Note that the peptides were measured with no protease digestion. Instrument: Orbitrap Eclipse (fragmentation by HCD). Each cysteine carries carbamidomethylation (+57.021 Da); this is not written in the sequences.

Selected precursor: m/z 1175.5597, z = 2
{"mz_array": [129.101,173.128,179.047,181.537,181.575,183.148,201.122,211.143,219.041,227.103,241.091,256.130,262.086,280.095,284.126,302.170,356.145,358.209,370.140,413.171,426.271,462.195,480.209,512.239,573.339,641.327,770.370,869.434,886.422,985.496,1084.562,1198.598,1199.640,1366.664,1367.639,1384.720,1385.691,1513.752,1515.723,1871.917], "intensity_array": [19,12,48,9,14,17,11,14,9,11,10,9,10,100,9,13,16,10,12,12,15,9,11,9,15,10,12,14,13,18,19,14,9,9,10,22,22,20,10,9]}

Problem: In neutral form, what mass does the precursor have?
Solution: Evaluating 2 × (m/z − 1.00728) gives 2349.105 Da.

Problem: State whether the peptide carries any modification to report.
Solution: No modifications to list.

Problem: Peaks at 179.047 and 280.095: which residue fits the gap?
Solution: The residue mass of threonine (T) is 101.048, which matches the gap of 101.048.

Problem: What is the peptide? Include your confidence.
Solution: KSPIFGPEEVNSVEGNSVSITC (high, 99%)

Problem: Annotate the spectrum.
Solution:
m/z 179.047: y1
m/z 280.095: y2
m/z 480.209: y4
m/z 426.271: b4
m/z 573.339: b5
m/z 985.496: b9
m/z 1084.562: b10
m/z 1198.598: b11
m/z 1384.720: b13
m/z 1513.752: b14
m/z 886.422: b17(2+)
m/z 262.086: y2-H2O
m/z 462.195: y4-H2O
m/z 173.128: internal-SI-CO
m/z 183.148: internal-PI-CO
m/z 201.122: internal-SI
m/z 211.143: internal-PI
m/z 227.103: internal-PE
m/z 302.170: internal-SIT
m/z 356.145: internal-PEE
m/z 358.209: internal-PIF
m/z 641.327: internal-PIFGPE

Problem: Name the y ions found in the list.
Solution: y1, y2 and y4.

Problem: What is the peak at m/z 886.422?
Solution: The signal at m/z 886.422 is annotated b17(2+): the first 17 residues (KSPIFGPEEVNSVEGNS), charge 2+.